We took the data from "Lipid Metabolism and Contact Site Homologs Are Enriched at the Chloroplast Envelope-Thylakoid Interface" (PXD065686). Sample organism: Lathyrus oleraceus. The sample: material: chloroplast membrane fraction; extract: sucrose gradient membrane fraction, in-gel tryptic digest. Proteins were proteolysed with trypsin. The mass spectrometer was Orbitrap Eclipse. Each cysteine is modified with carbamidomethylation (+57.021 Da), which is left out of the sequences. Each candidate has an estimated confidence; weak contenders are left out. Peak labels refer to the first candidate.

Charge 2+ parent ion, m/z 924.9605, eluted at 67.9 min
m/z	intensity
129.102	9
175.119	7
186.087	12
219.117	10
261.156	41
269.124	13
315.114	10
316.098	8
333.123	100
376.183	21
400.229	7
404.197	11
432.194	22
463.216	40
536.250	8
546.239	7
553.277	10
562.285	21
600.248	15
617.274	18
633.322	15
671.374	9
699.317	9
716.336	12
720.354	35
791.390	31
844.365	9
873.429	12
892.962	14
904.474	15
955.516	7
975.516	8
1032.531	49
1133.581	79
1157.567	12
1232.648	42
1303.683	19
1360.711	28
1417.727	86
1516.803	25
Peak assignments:
261.156	y2+
376.183	y3+
463.216	y4+
562.285	y5+
633.322	y6+
720.354	y7+
791.390	y8+
904.474	y9+
975.516	y10+
1032.531	y11+
1133.581	y12+
1232.648	y13+
1303.683	y14+
1360.711	y15+
1417.727	y16+
1516.803	y17+
186.087	b2+
333.123	b3+
432.194	b4+
546.239	b6+
617.274	b7+
716.336	b8+
129.102	y1-H2O+
269.124	b3-CH4SO+
315.114	b3-H2O+
316.098	b3-NH3+
553.277	b7-CH4SO+
600.248	b7-NH3+
699.317	b8-NH3+
404.197	a4+
892.962	p-CH4SO++
Ranked matches:
  NAM[Oxidation]VGGAVTGALASAVSN[Deamidated]NK 95%
Modifications: oxidation on M3 and deamidation on N18
Elemental formula: C75H129N23O29S
Theoretical neutral mass: 1847.9047 Da
Matched intensity: 91%
Bond coverage: 17 of 19
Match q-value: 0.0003
Protein: Outer envelope pore protein 16 (KIW84_057846, A0A9D4X498)
Residues: 102-121
Precursor neutral mass: 1847.906 Da
Stretches of unproven order: N1-A2, N19-K20